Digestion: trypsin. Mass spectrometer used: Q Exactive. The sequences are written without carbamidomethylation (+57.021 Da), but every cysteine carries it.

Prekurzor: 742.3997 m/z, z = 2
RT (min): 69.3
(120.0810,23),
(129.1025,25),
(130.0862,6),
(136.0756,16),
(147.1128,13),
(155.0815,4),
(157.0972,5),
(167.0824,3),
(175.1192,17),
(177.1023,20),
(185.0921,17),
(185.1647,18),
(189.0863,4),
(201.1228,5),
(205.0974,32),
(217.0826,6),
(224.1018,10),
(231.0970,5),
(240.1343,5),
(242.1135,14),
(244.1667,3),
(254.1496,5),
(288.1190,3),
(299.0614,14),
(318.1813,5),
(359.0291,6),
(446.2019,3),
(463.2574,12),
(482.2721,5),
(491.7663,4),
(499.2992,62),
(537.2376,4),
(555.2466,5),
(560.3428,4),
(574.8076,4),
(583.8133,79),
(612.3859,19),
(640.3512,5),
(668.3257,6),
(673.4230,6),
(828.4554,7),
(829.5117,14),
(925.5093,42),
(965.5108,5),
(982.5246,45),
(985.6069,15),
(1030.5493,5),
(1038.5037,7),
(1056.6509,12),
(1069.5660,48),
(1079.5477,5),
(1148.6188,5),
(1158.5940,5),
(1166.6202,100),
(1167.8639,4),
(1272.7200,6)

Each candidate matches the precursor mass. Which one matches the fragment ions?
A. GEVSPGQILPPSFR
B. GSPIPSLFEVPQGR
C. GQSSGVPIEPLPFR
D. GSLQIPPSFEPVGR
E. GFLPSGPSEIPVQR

E, peptide GFLPSGPSEIPVQR.

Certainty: high
Assignments: 175.12 is y1; 499.30 is y4; 612.39 is y5; 828.46 is y7; 925.51 is y8; 463.26 is y8^2; 982.52 is y9; 491.77 is y9^2; 1069.57 is y10; 1166.62 is y11; 583.81 is y11^2; 640.35 is y12^2; 205.10 is b2; 318.18 is b3; 482.27 is y4-NH3; 965.51 is y9-NH3; 1148.62 is y11-H2O; 574.81 is y11-H2O^2; 177.10 is a2; 155.08 is GP internal; 157.10 is PS-CO internal; 167.08 is PS-H2O internal; 185.09 is PS internal; 189.09 is SE-CO internal; 217.08 is SE internal; 224.10 is PSG-H2O internal; 242.11 is PSG internal; 120.08 is immonium F